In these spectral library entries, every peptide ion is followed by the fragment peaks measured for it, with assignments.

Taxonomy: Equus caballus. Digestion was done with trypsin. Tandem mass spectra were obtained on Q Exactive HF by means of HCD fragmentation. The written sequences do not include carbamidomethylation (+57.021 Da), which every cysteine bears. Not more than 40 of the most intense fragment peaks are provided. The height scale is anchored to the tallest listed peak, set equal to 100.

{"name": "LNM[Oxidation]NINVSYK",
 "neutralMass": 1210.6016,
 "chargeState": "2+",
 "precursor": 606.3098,
 "Mz": [84.082, 86.097, 110.072, 120.082, 129.103, 130.087, 133.044, 135.039, 136.076, 147.114, 173.129, 175.120, 183.113, 185.166, 187.145, 204.135, 211.108, 213.161, 223.109, 228.135, 244.167, 252.110, 262.086, 310.177, 331.199, 397.210, 404.197, 491.230, 499.738, 549.288, 610.324, 708.378, 723.409, 837.448, 920.487, 984.480, 997.468, 998.472, 999.488, 1000.507],
 "RelativeIntensity": [20, 100, 20, 7, 22, 12, 12, 6, 19, 25, 8, 8, 7, 39, 8, 8, 8, 11, 15, 13, 11, 6, 7, 7, 6, 18, 10, 5, 7, 8, 18, 9, 10, 17, 6, 7, 8, 19, 12, 6],
 "ion": ["K-NH3 immonium", "L/I immonium", "", "", "y1-H2O", "y1-NH3", "", "", "Y immonium", "y1", "", "", "", "", "", "", "b2-NH3", "", "", "b2", "", "", "internal-NM[Oxidation]", "y2", "", "y3", "", "", "", "", "y5", "", "y6", "y7", "y8-CH4SO", "y8", "", "", "", ""]}
Estimated probability: 99%

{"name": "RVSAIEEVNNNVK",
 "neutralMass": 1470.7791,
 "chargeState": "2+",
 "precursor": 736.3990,
 "Mz": [110.072, 120.081, 126.055, 127.087, 129.103, 130.087, 136.076, 138.056, 147.113, 173.130, 175.120, 204.135, 216.100, 223.109, 229.094, 246.183, 262.144, 302.250, 360.224, 523.301, 527.333, 588.318, 590.321, 605.310, 613.812, 655.348, 656.377, 663.348, 678.355, 719.373, 727.385, 727.888, 785.417, 884.490, 998.533, 1112.582, 1226.616, 1297.695, 1325.725, 1326.695],
 "RelativeIntensity": [44, 15, 12, 32, 100, 47, 26, 28, 84, 12, 14, 12, 10, 24, 15, 30, 11, 44, 11, 20, 27, 14, 11, 13, 25, 12, 33, 14, 11, 20, 24, 95, 51, 59, 42, 35, 62, 25, 22, 13],
 "ion": ["", "", "", "", "y1-H2O", "y1-NH3", "", "", "y1", "", "", "", "", "", "internal-NN", "y2", "", "", "y3", "", "b5", "y5", "", "", "b11²⁺", "", "b6", "b12²⁺", "", "", "", "prec-NH3²⁺", "b7", "b8", "b9", "b10", "b11", "y12-H2O", "", ""]}
Estimated probability: 99%